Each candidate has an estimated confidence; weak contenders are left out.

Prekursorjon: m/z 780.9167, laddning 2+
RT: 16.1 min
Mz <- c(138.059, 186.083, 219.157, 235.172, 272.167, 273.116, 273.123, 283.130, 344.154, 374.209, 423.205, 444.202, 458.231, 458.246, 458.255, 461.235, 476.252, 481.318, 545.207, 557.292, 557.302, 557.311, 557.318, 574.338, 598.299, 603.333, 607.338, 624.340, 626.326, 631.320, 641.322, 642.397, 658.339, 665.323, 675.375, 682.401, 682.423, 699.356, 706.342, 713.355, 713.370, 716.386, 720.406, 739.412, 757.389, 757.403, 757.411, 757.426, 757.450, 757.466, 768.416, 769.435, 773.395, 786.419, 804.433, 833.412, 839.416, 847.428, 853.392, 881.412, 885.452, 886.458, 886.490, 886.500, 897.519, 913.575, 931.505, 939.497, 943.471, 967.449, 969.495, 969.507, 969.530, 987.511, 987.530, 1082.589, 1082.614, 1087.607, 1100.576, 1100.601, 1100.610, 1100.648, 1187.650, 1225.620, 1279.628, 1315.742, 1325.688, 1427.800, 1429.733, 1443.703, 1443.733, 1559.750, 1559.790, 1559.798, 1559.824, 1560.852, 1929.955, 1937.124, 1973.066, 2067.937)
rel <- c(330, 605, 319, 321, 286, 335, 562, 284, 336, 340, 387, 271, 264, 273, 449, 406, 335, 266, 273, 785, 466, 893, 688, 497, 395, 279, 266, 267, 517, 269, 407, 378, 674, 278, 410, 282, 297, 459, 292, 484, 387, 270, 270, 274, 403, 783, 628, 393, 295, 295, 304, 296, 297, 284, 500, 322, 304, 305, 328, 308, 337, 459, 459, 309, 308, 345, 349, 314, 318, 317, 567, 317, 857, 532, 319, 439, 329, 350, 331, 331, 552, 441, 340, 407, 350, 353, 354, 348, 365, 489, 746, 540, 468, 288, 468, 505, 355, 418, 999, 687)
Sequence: SNGKAVTVETLSGQAV
Estimated confidence: 0.99
Next best: none found
Mods: none
Calculated monoisotopic mass: 1559.8155 Da
Explained intensity: 23%
Cleavages seen: 9 of 15
Species: Homo sapiens
Precursor neutral mass: 1559.819 Da
Peak identities: 344.15 SGQA internal | 374.21 y4 | 444.20 y5-NH3 | 458.23 b5 | 461.24 y5 | 557.29 y6-NH3 | 557.30 b6 | 641.32 b7-NH3 | 658.34 b7 | 675.38 y7 | 713.37 b15-H2O^2+ | 739.41 b8-H2O | 757.43 b8 | 885.45 y9-H2O | 886.46 b9 | 969.50 b10-H2O | 987.51 b10 | 1082.59 b11-H2O | 1100.60 b11 | 1187.65 b12 | 1443.73 b15

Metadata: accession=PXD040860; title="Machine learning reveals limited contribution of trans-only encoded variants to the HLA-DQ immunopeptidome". Sample from Homo sapiens. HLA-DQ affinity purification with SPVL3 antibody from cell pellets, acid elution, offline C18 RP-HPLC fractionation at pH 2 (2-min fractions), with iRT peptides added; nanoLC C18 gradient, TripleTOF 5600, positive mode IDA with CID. Sample conditions: run type: fraction series; strain: IHW09052; material: HLA-homozygous B lymphoblastoid cells; medium: RPMI with 15% fetal bovine serum and sodium pyruvate; extract: HLA-DQ-bound peptides (SPVL3 antibody affinity eluate); fraction: RP-HPLC fraction 20. The analysis was done without digesting the sample with a protease. Run on TripleTOF 5600.